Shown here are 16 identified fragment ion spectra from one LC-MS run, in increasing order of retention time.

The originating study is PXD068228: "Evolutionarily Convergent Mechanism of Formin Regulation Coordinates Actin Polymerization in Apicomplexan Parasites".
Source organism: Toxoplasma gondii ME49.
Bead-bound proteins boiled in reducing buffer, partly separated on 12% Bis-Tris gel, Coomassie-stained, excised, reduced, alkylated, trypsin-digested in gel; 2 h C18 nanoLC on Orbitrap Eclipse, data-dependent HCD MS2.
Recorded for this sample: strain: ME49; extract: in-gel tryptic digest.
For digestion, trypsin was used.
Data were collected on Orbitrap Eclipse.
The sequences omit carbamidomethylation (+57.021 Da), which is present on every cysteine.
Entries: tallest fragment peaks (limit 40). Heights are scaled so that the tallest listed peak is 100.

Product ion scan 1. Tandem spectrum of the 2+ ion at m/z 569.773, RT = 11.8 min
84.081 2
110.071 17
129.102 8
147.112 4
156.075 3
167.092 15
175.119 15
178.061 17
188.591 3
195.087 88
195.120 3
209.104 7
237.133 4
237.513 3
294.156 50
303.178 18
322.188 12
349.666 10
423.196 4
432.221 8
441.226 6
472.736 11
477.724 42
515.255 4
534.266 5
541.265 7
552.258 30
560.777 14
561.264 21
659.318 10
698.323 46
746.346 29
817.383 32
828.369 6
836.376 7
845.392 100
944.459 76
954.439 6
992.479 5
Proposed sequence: GHVFHEEQR, probability 99%
Intensity explained: 68%
Backbone bonds with an ion: 8 of 8
Protein: Translation elongation factor 2 family protein, putative (TGME49_205470, S8F5K7)
Residues whose order the peaks leave open: none
Identified fragments: 110.071 = Imm-H, 167.092 = a2, 175.119 = y1, 195.087 = b2, 237.133 = int(HV), 294.156 = b3, 303.178 = y2, 349.666 = y5²⁺, 423.196 = y6²⁺, 432.221 = y3, 441.226 = b4, 472.736 = y7²⁺, 541.265 = y8²⁺, 561.264 = y4, 698.323 = y5, 828.369 = y6-NH3, 836.376 = b7, 845.392 = y6, 944.459 = y7
Probable co-eluting peptide: ALHASGSPGGER, 2+, precursor 569.78. Ions: 322.188 = b3, 515.255 = y5, 746.346 = y8, 817.383 = y9, 954.439 = y10

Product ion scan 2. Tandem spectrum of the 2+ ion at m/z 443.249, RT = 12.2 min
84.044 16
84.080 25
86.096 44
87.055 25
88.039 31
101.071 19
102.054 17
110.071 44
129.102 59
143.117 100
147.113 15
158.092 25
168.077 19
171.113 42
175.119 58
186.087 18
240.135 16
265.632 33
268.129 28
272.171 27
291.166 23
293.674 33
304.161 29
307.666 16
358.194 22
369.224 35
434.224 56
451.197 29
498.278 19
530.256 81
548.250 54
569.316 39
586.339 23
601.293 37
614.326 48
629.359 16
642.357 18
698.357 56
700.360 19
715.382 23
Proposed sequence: GLEASRPR, probability 95%
Intensity explained: 46%
Backbone bonds with an ion: 4 of 7
Protein: AP2 domain transcription factor AP2VIII-2 (AP2VIII2, S8GJZ9)
Residues whose order the peaks leave open: G1-L2, A4-R6
Identified fragments: 84.044 = Imm-E-H2O, 86.096 = Imm-L/I, 102.054 = Imm-E, 143.117 = a2, 158.092 = y1-NH3, 171.113 = b2, 175.119 = y1, 272.171 = y2, 293.674 = y5²⁺, 307.666 = b6²⁺, 358.194 = y6²⁺, 498.278 = y4-NH3, 569.316 = y5-NH3, 586.339 = y5, 614.326 = b6, 698.357 = y6-NH3, 715.382 = y6

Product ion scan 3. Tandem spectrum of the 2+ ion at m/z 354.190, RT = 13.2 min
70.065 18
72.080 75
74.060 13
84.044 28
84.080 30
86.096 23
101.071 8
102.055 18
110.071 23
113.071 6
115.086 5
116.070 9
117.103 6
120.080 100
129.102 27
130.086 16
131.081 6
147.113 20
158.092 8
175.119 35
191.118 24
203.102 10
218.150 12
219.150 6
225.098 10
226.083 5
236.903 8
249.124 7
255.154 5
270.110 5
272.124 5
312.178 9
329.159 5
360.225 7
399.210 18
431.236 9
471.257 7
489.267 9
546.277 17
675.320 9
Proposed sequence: AFEAAAK, probability 98%
Intensity explained: 46%
Backbone bonds with an ion: 4 of 6
Residues whose order the peaks leave open: A1-F2
Identified fragments: 84.044 = Imm-E-H2O, 84.080 = Imm-K-NH3, 102.055 = Imm-E, 120.080 = Imm-F, 129.102 = y1-H2O, 130.086 = y1-NH3, 147.113 = y1, 191.118 = a2, 218.150 = y2, 272.124 = int(EAA), 360.225 = y4, 471.257 = y5-H2O, 489.267 = y5

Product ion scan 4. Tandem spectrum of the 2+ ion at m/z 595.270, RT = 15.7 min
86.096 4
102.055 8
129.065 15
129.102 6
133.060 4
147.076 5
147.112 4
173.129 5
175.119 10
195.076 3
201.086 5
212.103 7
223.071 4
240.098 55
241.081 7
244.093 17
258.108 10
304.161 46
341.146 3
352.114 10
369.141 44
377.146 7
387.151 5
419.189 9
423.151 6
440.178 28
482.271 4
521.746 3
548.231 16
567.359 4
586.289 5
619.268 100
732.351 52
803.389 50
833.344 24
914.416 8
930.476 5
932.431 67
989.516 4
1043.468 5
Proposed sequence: EQEAIAEDER, probability 99%
Intensity explained: 79%
Backbone bonds with an ion: 8 of 9
Protein: Gliding-associated protein GAP70 (GAP70, S8F2K4)
Residues whose order the peaks leave open: E1-Q2
Identified fragments: 86.096 = Imm-L/I, 102.055 = a1, 175.119 = y1, 201.086 = int(EA), 240.098 = b2-H2O, 241.081 = b2-NH3, 258.108 = b2, 304.161 = y2, 369.141 = b3-H2O, 387.151 = b3, 419.189 = y3, 440.178 = b4-H2O, 521.746 = y9-H2O²⁺, 548.231 = y4, 619.268 = y5, 732.351 = y6, 803.389 = y7, 914.416 = y8-H2O, 932.431 = y8, 1043.468 = y9-NH3

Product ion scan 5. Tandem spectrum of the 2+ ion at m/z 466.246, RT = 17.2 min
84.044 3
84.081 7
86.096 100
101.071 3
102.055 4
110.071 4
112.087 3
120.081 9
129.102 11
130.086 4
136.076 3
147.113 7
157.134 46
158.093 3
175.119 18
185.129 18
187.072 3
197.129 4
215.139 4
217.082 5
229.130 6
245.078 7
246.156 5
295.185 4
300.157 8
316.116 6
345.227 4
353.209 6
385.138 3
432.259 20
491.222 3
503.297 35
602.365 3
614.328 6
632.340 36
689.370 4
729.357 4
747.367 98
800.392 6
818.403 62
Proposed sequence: LADEASVAR, probability 99%
Intensity explained: 86%
Backbone bonds with an ion: 8 of 8
Protein: Signal peptidase (TGME49_214090, S8EZH5)
Residues whose order the peaks leave open: none
Identified fragments: 84.044 = Imm-E-H2O, 86.096 = Imm-L/I, 102.055 = Imm-E, 112.087 = Imm-R-NH3, 157.134 = a2, 158.093 = y1-NH3, 175.119 = y1, 185.129 = b2, 187.072 = int(AD), 217.082 = int(DE-CO), 229.130 = y2-NH3, 245.078 = int(DE), 246.156 = y2, 300.157 = b3, 316.116 = int(ADE), 345.227 = y3, 432.259 = y4, 503.297 = y5, 614.328 = y6-H2O, 632.340 = y6, 729.357 = y7-H2O, 747.367 = y7, 800.392 = y8-H2O, 818.403 = y8

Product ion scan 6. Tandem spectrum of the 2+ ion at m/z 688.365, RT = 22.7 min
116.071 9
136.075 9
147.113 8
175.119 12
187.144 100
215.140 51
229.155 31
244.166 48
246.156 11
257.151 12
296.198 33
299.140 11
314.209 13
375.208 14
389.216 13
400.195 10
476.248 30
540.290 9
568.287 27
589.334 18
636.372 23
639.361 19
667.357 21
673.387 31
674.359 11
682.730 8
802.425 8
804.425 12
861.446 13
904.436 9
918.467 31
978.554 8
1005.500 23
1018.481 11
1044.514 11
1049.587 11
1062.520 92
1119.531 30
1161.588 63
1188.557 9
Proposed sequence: TIVGSGGSQLSGGQK, probability 99%
Intensity explained: 55%
Backbone bonds with an ion: 10 of 14
Protein: ATP-binding cassette transporter ABC.B1 (ABCB1, A0A125YSH6)
Residues whose order the peaks leave open: T1-I2, S8-Q9, G12-Q14
Identified fragments: 147.113 = y1, 187.144 = a2, 215.140 = b2, 296.198 = b3-H2O, 314.209 = b3, 389.216 = y4, 476.248 = y5, 589.334 = y6, 804.425 = y8, 861.446 = y9, 918.467 = y10, 1005.500 = y11, 1062.520 = y12, 1161.588 = y13

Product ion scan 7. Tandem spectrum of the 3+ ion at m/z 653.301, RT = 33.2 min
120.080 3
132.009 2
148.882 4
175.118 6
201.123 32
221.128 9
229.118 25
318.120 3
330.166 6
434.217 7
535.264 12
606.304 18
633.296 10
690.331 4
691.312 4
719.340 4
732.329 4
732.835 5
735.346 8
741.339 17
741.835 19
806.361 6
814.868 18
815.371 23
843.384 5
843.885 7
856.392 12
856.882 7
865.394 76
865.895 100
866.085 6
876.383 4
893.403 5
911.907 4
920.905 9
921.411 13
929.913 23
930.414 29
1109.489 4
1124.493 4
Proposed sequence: VETFTDRESGTEATVCR, probability 99%
Intensity explained: 91%
Backbone bonds with an ion: 12 of 16
Protein: Replication factor C subunit 5, putative (TGME49_273950, A0A125YX48)
Residues whose order the peaks leave open: T5-D6, E8-S9, G10-T11, V15-C16
Identified fragments: 120.080 = Imm-F, 175.118 = y1, 201.123 = a2, 229.118 = b2, 318.120 = y2-NH3, 330.166 = b3, 434.217 = y3, 535.264 = y4, 606.304 = y5, 633.296 = y11²⁺, 732.329 = y13-H2O²⁺, 732.835 = y13-H2O²⁺ iso1, 735.346 = y6, 741.339 = y13²⁺, 741.835 = y13²⁺ iso1, 806.361 = y14-NH3²⁺, 814.868 = y14²⁺, 815.371 = y14²⁺ iso1, 856.392 = y15-H2O²⁺, 856.882 = y15-NH3²⁺, 865.394 = y15²⁺, 865.895 = y15²⁺ iso1, 876.383 = y8-NH3, 893.403 = y8, 920.905 = y16-H2O²⁺, 921.411 = y16-NH3²⁺, 929.913 = y16²⁺, 930.414 = y16²⁺ iso1, 1109.489 = y10

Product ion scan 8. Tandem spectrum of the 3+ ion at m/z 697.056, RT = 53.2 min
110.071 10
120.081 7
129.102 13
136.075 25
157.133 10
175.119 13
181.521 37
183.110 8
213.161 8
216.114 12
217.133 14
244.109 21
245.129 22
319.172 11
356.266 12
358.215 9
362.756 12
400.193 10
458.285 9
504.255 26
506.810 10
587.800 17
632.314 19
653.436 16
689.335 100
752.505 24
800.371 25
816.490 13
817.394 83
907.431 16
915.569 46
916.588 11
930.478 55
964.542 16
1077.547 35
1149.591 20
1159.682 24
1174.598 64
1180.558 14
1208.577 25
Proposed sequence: KKVPTVVYPFLQGQGQGSR, probability 99%
Intensity explained: 75%
Backbone bonds with an ion: 13 of 18
Protein: Rhoptry neck protein RON8 (RON8, S8F1T4)
Residues whose order the peaks leave open: P4-V6, G15-Q16, G17-S18
Identified fragments: 120.081 = Imm-F, 129.102 = b2²⁺, 136.075 = Imm-Y, 175.119 = y1, 217.133 = int(PF-CO), 245.129 = int(PF), 319.172 = y3, 356.266 = b3, 358.215 = int(PFL), 400.193 = y8-H2O²⁺, 458.285 = b8²⁺, 504.255 = y5, 506.810 = b9²⁺, 587.800 = y11²⁺, 632.314 = y6, 653.436 = b6, 689.335 = y7, 752.505 = b7, 800.371 = y8-NH3, 817.394 = y8, 915.569 = b8, 930.478 = y9, 1077.547 = y10, 1159.682 = b10, 1174.598 = y11

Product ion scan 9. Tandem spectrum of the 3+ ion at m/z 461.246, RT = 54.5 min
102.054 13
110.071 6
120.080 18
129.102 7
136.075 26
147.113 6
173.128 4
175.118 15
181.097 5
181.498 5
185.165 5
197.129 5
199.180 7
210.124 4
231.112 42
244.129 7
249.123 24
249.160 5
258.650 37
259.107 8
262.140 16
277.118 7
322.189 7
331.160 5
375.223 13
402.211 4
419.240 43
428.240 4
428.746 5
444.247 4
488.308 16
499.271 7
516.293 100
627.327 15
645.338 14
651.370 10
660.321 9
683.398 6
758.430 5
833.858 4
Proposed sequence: KDSLTDAYLLDK, probability 99%
Intensity explained: 22%
Backbone bonds with an ion: 9 of 11
Protein: 6-phosphogluconate dehydrogenase, decarboxylating (TGME49_307850, S8EQR1)
Residues whose order the peaks leave open: K1-D2, T5-D6
Identified fragments: 129.102 = y1-H2O, 136.075 = Imm-Y, 147.113 = y1, 244.129 = b2, 262.140 = y2, 331.160 = b3, 375.223 = y3, 444.247 = b4, 488.308 = y4, 651.370 = y5, 660.321 = b6

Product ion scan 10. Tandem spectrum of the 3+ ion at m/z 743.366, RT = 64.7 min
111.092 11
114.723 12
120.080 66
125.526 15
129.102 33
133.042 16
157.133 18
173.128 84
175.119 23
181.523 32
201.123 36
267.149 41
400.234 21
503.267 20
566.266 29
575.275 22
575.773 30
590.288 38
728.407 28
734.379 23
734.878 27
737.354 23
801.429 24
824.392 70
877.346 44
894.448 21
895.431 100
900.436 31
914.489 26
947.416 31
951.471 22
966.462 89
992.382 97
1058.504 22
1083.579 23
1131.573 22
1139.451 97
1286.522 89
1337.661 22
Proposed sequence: LAESRPFM[+15.9949]NSLAASFSSSGPR, probability 90%
Intensity explained: 37%
Backbone bonds with an ion: 9 of 20
Protein: Homeodomain-like domain protein (TGME49_233160, A0A125YTX0)
Residues whose order the peaks leave open: L1-F7, M8-S10, S17-P20
Identified fragments: 120.080 = Imm-F, 157.133 = a2, 175.119 = y1, 503.267 = y5, 566.266 = b10-H2O²⁺, 575.275 = b10²⁺, 575.773 = b10²⁺ iso1, 590.288 = y6, 737.354 = y7, 801.429 = b7, 824.392 = y8, 895.431 = y9, 966.462 = y10

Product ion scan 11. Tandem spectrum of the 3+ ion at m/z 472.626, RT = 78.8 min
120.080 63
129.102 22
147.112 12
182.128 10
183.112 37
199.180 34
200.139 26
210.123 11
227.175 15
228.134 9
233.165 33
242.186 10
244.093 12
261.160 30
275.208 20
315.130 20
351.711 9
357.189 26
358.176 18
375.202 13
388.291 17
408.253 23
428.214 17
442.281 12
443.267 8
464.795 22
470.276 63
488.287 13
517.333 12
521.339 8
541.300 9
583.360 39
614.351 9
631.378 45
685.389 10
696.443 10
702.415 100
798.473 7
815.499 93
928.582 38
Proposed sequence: QVFLILANELKK, probability 99%
Intensity explained: 92%
Backbone bonds with an ion: 10 of 11
Protein: Eukaryotic translation initiation factor 3 subunit M (TGME49_217820, A0A125YQV0)
Residues whose order the peaks leave open: Q1-V2
Identified fragments: 120.080 = Imm-F, 129.102 = y1-H2O, 147.112 = y1, 199.180 = int(LI-CO), 200.139 = a2, 210.123 = b2-H2O, 227.175 = int(LI), 228.134 = b2, 233.165 = int(FL-CO), 242.186 = int(LK), 244.093 = int(NE), 261.160 = int(FL), 275.208 = y2, 315.130 = int(ANE), 351.711 = y6²⁺, 357.189 = b3-H2O, 358.176 = b3-NH3, 375.202 = b3, 388.291 = y3, 408.253 = y7²⁺, 428.214 = int(LANE), 464.795 = y8²⁺, 470.276 = b4-H2O, 488.287 = b4, 517.333 = y4, 521.339 = y9²⁺, 583.360 = b5-H2O, 614.351 = y5-NH3, 631.378 = y5, 685.389 = y6-NH3, 696.443 = b6-H2O, 702.415 = y6, 798.473 = y7-NH3, 815.499 = y7, 928.582 = y8

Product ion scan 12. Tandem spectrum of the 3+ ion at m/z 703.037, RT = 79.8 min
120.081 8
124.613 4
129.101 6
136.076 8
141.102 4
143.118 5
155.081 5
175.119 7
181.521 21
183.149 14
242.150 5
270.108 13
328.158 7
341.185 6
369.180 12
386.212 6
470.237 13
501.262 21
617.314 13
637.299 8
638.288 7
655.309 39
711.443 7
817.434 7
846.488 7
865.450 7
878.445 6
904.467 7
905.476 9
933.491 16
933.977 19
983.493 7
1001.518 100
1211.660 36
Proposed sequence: GALPGDVTGQPLPSSIFASHR, probability 90%
Intensity explained: 57%
Backbone bonds with an ion: 7 of 20
Protein: Kinesin motor domain-containing protein (TGME49_267370, S8EYX5)
Residues whose order the peaks leave open: G1-L3, P4-Q10, P11-L12, S15-I16, F17-H20
Identified fragments: 120.081 = Imm-F, 155.081 = int(PG), 175.119 = y1, 242.150 = b3, 270.108 = int(PGD), 369.180 = int(PGDV), 501.262 = y9²⁺, 617.314 = y5, 817.434 = y7, 878.445 = b10-H2O, 904.467 = y8, 933.491 = y18²⁺, 983.493 = y9-H2O, 1001.518 = y9, 1211.660 = y11

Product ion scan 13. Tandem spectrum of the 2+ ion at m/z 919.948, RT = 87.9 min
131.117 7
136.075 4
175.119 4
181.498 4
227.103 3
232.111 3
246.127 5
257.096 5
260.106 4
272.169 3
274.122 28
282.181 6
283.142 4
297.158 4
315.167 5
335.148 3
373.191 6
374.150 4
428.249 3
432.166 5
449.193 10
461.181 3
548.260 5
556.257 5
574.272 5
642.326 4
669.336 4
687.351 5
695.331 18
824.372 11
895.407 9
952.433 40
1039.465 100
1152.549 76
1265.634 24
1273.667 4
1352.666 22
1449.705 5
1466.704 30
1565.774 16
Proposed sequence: LCVNSLISGAEFVNCR, probability 99%
Intensity explained: 91%
Backbone bonds with an ion: 14 of 15
Protein: Cyclase-associated protein, putative (TGME49_310030, A0A125YN74)
Residues whose order the peaks leave open: L1-C2
Identified fragments: 175.119 = y1, 232.111 = int(CV-CO), 246.127 = a2, 260.106 = int(CV), 274.122 = b2, 297.158 = int(NSL-H2O), 315.167 = int(NSL), 335.148 = y2, 373.191 = b3, 374.150 = int(CVN), 428.249 = int(NSLI), 432.166 = y3-NH3, 449.193 = y3, 461.181 = int(CVNS), 548.260 = y4, 556.257 = b5-H2O, 574.272 = b5, 669.336 = b6-H2O, 687.351 = b6, 695.331 = y5, 824.372 = y6, 895.407 = y7, 952.433 = y8, 1039.465 = y9, 1152.549 = y10, 1265.634 = y11, 1352.666 = y12, 1466.704 = y13, 1565.774 = y14

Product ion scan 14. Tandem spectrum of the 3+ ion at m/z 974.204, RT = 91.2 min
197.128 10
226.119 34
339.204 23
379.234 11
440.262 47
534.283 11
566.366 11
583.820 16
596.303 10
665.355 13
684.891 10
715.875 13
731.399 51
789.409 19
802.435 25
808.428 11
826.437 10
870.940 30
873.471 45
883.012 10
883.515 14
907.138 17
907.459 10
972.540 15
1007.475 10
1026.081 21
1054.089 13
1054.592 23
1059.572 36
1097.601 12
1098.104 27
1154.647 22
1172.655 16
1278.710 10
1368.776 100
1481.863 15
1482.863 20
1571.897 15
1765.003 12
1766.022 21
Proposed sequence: SSTPQILSGPTSPSVLPVLSVAAPGHPPAR, probability 90%
Intensity explained: 73%
Backbone bonds with an ion: 12 of 29
Protein: Uncharacterized protein (TGME49_294970, A0A125YSB8)
Residues whose order the peaks leave open: S1-L7, G9-S12, P13-V15, P17-V18, P24-H26, P27-R30
Identified fragments: 197.128 = int(PV), 226.119 = int(PQ), 339.204 = int(PQI), 440.262 = y4, 596.303 = b6-H2O, 684.891 = y14²⁺, 731.399 = y7, 802.435 = y8, 873.471 = y9, 883.012 = y18²⁺, 883.515 = y18²⁺ iso1, 972.540 = y10, 1054.089 = y22²⁺, 1054.592 = y22²⁺ iso1, 1059.572 = y11, 1097.601 = y23²⁺, 1098.104 = y23²⁺ iso1, 1154.647 = y12-H2O, 1172.655 = y12, 1368.776 = y14, 1481.863 = y15, 1482.863 = y15 iso1, 1765.003 = y18, 1766.022 = y18 iso1

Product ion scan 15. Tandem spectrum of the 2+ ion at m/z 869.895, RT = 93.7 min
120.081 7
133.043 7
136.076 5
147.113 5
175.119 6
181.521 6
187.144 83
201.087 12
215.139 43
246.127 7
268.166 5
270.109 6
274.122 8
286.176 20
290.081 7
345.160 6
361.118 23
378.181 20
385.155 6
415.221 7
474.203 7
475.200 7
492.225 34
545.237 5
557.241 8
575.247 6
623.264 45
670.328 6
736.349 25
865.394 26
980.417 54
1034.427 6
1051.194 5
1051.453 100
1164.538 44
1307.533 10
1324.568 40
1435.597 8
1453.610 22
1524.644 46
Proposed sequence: TIAECLADEIMNCAK, probability 99%
Intensity explained: 94%
Backbone bonds with an ion: 12 of 14
Protein: Ribosomal protein RPS5 (RPS5, A0A125YNF9)
Residues whose order the peaks leave open: T1-I2, C13-A14
Identified fragments: 133.043 = Imm-C(cam), 147.113 = y1, 187.144 = a2, 201.087 = int(AE), 215.139 = b2, 246.127 = int(CL-CO), 268.166 = b3-H2O, 274.122 = int(CL), 286.176 = b3, 290.081 = int(EC), 345.160 = int(CLA), 361.118 = int(AEC), 378.181 = y3, 415.221 = b4, 474.203 = int(IAEC), 475.200 = y4-NH3, 492.225 = y4, 557.241 = b5-H2O, 575.247 = b5, 623.264 = y5, 670.328 = b6-H2O, 736.349 = y6, 865.394 = y7, 980.417 = y8, 1034.427 = y9-NH3, 1051.453 = y9, 1164.538 = y10, 1307.533 = y11-NH3, 1324.568 = y11, 1435.597 = y12-H2O, 1453.610 = y12, 1524.644 = y13

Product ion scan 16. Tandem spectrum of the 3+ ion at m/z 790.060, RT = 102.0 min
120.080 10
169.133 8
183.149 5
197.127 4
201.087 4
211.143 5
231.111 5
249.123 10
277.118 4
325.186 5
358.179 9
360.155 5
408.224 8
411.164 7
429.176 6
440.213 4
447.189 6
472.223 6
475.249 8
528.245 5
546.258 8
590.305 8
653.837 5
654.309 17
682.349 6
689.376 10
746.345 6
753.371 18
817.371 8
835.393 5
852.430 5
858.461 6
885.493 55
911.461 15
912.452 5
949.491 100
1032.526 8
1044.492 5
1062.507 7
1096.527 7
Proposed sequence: EFTSVAEALGGPLM[+15.9949]PVVAM[+15.9949]NFR, probability 90%
Intensity explained: 84%
Backbone bonds with an ion: 9 of 21
Protein: protein-serine/threonine phosphatase (PP2CHN, S8F9U5)
Residues whose order the peaks leave open: E1-F2, T3-A8, L9-G10, P12-L13, A18-R22
Identified fragments: 120.080 = Imm-F, 169.133 = int(PV-CO), 183.149 = int(PL-CO), 197.127 = int(PV), 201.087 = int(AE), 211.143 = int(PL), 249.123 = a2, 277.118 = b2, 325.186 = int(LGGP), 358.179 = int(PLM[+15.9949]), 360.155 = b3-H2O, 447.189 = b4-H2O, 475.249 = y8²⁺, 546.258 = b5-H2O, 590.305 = y5-CH4SO, 653.837 = y11²⁺, 654.309 = y5, 682.349 = y12²⁺, 689.376 = y6-CH4SO, 746.345 = b7-H2O, 753.371 = y6, 817.371 = b8-H2O, 835.393 = b8, 852.430 = y7, 885.493 = y8-CH4SO, 949.491 = y8, 1032.526 = y9-CH4SO, 1044.492 = b11-H2O, 1062.507 = b11, 1096.527 = y9